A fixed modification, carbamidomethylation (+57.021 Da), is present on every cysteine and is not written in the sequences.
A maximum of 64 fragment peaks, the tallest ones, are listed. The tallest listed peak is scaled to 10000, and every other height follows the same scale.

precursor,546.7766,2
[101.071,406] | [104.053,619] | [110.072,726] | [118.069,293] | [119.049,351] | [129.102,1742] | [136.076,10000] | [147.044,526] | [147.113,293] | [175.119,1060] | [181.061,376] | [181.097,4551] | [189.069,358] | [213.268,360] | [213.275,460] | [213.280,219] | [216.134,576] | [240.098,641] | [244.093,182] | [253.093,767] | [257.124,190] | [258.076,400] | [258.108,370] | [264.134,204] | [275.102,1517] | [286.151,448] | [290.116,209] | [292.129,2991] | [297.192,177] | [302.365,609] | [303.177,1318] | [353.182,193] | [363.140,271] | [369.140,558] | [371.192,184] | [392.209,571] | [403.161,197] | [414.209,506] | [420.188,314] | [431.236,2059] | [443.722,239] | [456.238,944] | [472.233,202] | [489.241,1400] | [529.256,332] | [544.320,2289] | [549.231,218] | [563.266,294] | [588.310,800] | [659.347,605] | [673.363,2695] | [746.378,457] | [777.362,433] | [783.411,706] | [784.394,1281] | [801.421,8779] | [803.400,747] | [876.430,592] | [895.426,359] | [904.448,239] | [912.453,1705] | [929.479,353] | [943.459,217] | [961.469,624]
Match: YQQEIQQR, almost certain
PTMs: none
Mass error: +2.4 ppm
Matched intensity: 66%
Bond coverage: 7 of 7
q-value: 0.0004
Observed mass: 1091.539 Da
Order not fixed by the main ion series: none
Fragment ions: {"Q immonium": 101.07, "Y immonium": 136.08, "y_1": 175.12, "int(QE-H2O)": 240.10, "int(QQ)": 257.12, "int(QE)": 258.11, "a_2": 264.13, "b_2-NH3": 275.10, "y_2-NH3": 286.15, "b_2": 292.13, "y_2": 303.18, "int(QEI-H2O)": 353.18, "int(QEI)": 371.19, "y_6-H2O^2": 392.21, "b_3-NH3": 403.16, "y_3-NH3": 414.21, "b_3": 420.19, "y_3": 431.24, "y_7-H2O^2": 456.24, "y_4": 544.32, "b_4": 549.23, "y_5": 673.36, "y_6-H2O": 783.41, "y_6-NH3": 784.39, "y_6": 801.42, "y_7-NH3": 912.45, "y_7": 929.48}

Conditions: The sample was obtained from Legionella pneumophila. Digestion was done with trypsin. Fragmentation by HCD; spectra measured on Q Exactive.